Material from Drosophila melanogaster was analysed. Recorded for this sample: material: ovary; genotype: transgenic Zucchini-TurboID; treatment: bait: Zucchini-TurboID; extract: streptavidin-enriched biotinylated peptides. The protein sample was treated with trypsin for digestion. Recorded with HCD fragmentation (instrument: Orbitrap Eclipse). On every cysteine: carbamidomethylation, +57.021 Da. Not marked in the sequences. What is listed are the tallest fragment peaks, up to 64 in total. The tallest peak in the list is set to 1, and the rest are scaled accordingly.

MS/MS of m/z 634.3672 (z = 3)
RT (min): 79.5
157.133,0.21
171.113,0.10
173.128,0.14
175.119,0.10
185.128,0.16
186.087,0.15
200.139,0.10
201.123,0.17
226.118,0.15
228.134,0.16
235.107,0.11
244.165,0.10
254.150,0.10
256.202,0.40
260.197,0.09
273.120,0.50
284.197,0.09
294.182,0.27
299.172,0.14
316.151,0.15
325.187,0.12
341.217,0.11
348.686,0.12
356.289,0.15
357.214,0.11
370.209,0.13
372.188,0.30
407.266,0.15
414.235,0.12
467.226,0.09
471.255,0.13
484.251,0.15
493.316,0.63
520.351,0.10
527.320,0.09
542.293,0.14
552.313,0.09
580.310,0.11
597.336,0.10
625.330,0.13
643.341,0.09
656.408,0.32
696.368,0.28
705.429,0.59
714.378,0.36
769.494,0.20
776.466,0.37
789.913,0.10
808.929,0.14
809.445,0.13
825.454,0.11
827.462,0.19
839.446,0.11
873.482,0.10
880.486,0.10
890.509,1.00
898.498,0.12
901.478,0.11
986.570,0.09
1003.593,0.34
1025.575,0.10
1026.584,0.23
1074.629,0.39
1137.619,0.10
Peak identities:
y2 +FK	294.182
y3 +L	407.266
y4 +L	520.351
y6 +AN	705.429
y7 +A	776.466
y8 +N	890.509
y9 +I	1003.593
y10 +A	1074.629
b3 +SGQ	273.120
b4 +V	372.188
b5 +V	471.255
b6 +A	542.293
b7 +T	643.341
b8 +A	714.378
b9 +I	827.462
b10 +A	898.498
y8-NH3	873.482
y9-NH3	986.570
b7-H2O	625.330
b8-H2O	696.368
b9-H2O	809.445
b10-H2O	880.486
internal AI-CO	157.133
internal VA	171.113
internal AI	185.128
internal GQ	186.087
internal QV-CO	200.139
internal QV	228.134
internal AIN	299.172
internal NLL	341.217
internal ATAI	357.214
internal AINA	370.209
Peptide matches:
1) SGQVVATAIAINAANLLFK 99%
PTMs: none; Elemental formula: C86H145N23O25; Error: +0.8 ppm; Matched intensity: 60%; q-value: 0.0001; Protein: Proton-coupled zinc antiporter SLC30A9, mitochondrial (ZnT49B, A1Z935); Order not shown by the fragments: S1-Q3, A14-N15, F18-K19